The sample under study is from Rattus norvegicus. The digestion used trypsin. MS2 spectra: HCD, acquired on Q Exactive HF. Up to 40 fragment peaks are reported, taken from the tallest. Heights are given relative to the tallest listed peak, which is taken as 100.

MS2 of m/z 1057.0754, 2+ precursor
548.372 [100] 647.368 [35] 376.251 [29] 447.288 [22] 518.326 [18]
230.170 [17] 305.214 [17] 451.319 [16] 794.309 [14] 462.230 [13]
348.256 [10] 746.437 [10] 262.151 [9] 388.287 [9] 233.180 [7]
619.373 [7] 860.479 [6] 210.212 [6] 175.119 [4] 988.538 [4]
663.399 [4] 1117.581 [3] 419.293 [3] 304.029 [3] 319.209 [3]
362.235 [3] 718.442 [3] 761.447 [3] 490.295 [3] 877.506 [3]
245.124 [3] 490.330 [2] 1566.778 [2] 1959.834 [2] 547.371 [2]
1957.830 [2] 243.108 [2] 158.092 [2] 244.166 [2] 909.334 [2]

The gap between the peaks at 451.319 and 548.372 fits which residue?
The gap is 97.053, which matches proline (P), residue mass 97.053.

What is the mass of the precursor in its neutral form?
Multiplying (m/z − 1.00728) by 2 gives a neutral mass of 2112.136 Da.

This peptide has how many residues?
14 amino acid residues.

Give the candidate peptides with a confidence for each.
[TMTpro]-AAAEVNQEYGLDPK[TMTpro]
Probability correct: 0.99

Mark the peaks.
451.319 is y(1) | 548.372 is y(2) | 663.399 is y(3) | 376.251 is b(1) | 447.288 is b(2) | 518.326 is b(3) | 647.368 is b(4) | 746.437 is b(5) | 860.479 is b(6) | 988.538 is b(7) | 1117.581 is b(8) | 348.256 is a(1) | 419.293 is a(2) | 490.330 is a(3) | 619.373 is a(4) | 718.442 is a(5) | 243.108 is internal NQ | 305.214 is intact tag
Probable second peptide in the scan: [TMTpro]-GQGTIC[Carbamidomethyl]WVDC[Carbamidomethyl]GDAESR [z=2] - 175.119 is y(1) | 262.151 is y(2) | 462.230 is y(4) | 490.295 is b(2) | 761.447 is b(5) | 794.309 is y(7) | 909.334 is y(8)